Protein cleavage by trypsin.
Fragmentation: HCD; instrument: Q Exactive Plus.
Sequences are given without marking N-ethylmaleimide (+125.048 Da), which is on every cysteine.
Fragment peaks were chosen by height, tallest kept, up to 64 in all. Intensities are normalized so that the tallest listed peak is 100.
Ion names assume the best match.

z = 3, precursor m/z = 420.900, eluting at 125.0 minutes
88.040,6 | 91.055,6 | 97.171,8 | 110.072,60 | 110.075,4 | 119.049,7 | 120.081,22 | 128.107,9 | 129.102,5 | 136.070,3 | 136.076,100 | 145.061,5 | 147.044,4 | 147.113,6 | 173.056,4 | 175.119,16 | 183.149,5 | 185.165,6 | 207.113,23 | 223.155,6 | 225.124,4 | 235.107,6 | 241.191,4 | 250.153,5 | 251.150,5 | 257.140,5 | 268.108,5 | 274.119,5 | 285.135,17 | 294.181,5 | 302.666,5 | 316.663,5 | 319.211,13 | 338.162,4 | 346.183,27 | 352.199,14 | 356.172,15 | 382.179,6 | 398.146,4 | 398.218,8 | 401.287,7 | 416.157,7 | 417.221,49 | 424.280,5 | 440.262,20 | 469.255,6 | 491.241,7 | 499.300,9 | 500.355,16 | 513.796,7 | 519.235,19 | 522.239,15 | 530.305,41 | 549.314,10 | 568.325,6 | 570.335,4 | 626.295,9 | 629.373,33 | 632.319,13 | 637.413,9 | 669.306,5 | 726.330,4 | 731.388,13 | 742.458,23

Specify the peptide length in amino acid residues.
Length: 11 residues.

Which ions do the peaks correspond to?
175.119 y1; 346.183 y3; 417.221 y4; 530.305 y5; 629.373 y6; 742.458 y7; 440.262 y8++; 513.796 y9++; 549.314 y10++; 235.107 b2; 382.179 b3; 519.235 b4; 632.319 b5; 316.663 b5++; 731.388 b6; 257.140 y5-NH3++; 207.113 a2; 491.241 a4; 223.155 internal-HI-CO; 251.150 internal-HI; 285.135 internal-FH; 356.172 internal-AFH; 398.218 internal-FHI; 469.255 internal-AFHI; 110.072 imm H; 120.081 imm F; 136.076 imm Y

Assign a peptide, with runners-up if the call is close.
* YAFHIVLAGNR [secure]